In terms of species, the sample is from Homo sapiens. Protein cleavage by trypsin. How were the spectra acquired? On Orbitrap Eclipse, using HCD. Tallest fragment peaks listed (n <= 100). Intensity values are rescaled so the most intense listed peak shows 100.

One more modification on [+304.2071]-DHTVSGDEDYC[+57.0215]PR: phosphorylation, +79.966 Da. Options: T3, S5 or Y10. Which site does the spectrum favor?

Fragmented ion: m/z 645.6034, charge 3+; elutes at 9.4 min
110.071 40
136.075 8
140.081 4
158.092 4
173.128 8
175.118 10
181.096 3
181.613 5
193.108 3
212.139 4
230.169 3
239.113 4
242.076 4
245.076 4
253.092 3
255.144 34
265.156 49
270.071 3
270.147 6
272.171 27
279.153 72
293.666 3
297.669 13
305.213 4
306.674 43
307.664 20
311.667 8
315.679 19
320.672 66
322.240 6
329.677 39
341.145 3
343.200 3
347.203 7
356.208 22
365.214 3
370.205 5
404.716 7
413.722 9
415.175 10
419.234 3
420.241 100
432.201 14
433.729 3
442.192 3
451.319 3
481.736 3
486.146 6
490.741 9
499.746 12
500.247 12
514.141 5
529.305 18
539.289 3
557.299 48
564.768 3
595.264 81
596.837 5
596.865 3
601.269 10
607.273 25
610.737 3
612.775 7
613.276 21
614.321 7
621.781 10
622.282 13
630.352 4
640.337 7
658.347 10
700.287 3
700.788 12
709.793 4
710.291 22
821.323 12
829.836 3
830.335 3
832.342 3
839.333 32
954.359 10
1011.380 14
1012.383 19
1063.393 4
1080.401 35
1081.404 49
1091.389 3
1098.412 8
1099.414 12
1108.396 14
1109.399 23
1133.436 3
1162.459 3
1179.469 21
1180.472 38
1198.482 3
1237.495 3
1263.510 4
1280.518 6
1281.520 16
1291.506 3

The modification is placed on S5, which gives [+304.2071]-DHTVS[+79.9663]GDEDYC[+57.0215]PR. Fits S5, not T3: b3(2+) at 329.677 and b3 at 658.347. Compatible with y4 at 595.264, y5 at 710.291 and y6 at 839.333: S5. Not compatible: Y10.

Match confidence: high
Fragment assignments:
* 420.241 = b1
* 595.264 = y4
* 279.153 = b2(2+)
* 320.672 = b3-H2O(2+)
* 557.299 = b2
* 110.071 = imm. H
* 329.677 = b3(2+)
* 1080.401 = y9-H3PO4
* 255.144 = y2-NH3
* 839.333 = y6
* 272.171 = y2
* 710.291 = y5
* 1179.469 = y10-H3PO4
* 529.305 = a2
* 1011.380 = y8
* 432.201 = y3
* 622.282 = b9-H3PO4(2+) M+1
* 821.323 = y6-H2O
* 500.247 = b7-H3PO4(2+) M+1
* 499.746 = b7-H3PO4(2+)
* 621.781 = b9-H3PO4(2+)
* 658.347 = b3
* 954.359 = y7
* 175.118 = y1
* 415.175 = y3-NH3
* 413.722 = b5-H3PO4(2+)
* 136.075 = imm. Y
* 640.337 = b3-H2O
* 1280.518 = y11-H3PO4
* 270.147 = b2-H2O(2+)
* 370.205 = b4-H2O(2+)
* 245.076 = int(DE)
* 630.352 = a3
* 158.092 = y1-NH3
* 305.213 = cleaved tag
* 239.113 = int(HT)
* 539.289 = b2-H2O